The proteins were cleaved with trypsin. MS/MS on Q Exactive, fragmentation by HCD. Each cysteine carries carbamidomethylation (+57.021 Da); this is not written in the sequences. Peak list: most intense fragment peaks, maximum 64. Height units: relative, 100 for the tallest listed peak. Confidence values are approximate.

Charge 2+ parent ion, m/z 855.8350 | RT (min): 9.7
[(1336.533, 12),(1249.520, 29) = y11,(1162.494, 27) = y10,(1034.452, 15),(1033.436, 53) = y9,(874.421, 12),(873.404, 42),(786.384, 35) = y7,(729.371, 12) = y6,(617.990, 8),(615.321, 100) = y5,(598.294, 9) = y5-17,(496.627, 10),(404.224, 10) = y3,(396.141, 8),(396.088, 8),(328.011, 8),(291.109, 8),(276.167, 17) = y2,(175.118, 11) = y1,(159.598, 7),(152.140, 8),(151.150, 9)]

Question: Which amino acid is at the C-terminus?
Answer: The residue is arginine (R).

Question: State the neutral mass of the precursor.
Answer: 1709.655 Da. Working: subtract the proton mass 1.00728 from the m/z, then multiply by 2.

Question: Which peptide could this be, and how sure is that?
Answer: DDSGSSECSGNPNQTR (0.99)

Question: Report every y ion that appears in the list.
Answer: y1, y2, y3, y5, y6, y7, y9, y10 and y11.